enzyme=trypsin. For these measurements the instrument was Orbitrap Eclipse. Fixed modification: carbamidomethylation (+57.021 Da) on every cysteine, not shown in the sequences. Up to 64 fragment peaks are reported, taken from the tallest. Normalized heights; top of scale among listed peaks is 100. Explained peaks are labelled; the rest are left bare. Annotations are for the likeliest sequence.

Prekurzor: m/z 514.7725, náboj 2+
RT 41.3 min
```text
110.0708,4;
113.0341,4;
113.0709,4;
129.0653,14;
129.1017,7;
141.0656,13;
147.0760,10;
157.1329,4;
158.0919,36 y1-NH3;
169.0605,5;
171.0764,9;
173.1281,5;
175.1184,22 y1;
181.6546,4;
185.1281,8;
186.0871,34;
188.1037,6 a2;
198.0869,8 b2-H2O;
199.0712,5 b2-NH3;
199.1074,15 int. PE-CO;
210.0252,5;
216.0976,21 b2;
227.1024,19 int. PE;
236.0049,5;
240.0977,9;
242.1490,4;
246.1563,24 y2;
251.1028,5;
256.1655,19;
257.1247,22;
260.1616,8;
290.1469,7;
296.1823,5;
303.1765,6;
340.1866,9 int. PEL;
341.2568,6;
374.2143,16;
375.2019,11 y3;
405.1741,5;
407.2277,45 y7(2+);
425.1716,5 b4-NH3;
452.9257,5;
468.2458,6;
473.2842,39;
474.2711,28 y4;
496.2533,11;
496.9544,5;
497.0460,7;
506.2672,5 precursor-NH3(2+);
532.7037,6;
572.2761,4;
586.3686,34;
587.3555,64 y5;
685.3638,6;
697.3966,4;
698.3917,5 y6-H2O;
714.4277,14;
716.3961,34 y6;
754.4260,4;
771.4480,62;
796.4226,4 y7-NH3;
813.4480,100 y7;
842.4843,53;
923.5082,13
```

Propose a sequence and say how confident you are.
TNPELVEAR, 99%
Probably mixed in: NAAGQIVAAGR (2+), giving b2 at 186.0871, b3 at 257.1247, y3 at 303.1765, y4 at 374.2143, y5 at 473.2842, y6 at 586.3686, y7 at 714.4277, y8 at 771.4480, y9 at 842.4843